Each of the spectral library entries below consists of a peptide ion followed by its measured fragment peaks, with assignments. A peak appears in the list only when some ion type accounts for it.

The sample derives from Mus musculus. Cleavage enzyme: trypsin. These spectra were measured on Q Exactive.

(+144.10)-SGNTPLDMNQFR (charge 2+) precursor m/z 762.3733
<pre>
120.081  0.10 [immonium F]
145.108  0.51 [intact tag]
158.092  0.11 [y_1-NH3]
175.119  0.35 [y_1]
204.145  0.12 [a_1]
232.141  0.17 [b_1]
289.164  0.07 [b_2]
305.161  0.07 [y_2-NH3]
322.187  0.09 [y_2]
326.171  0.22 [internal PLD]
374.151  0.06 [internal MNQ]
375.211  0.17 [a_3]
403.206  0.57 [b_3]
450.245  0.08 [y_3]
476.259  0.17 [a_4]
486.243  0.31 [b_4-H2O]
504.254  0.19 [b_4]
547.262  0.07 [y_4-NH3]
564.289  0.08 [y_4]
695.329  1.00 [y_5]
810.357  0.17 [y_6]
829.419  0.16 [b_7]
923.441  0.11 [y_7]
1003.475  0.12 [y_8-NH3]
1020.493  0.80 [y_8]
1121.543  0.09 [y_9]
1292.606  0.20 [y_11]
</pre>
Confidence: 99%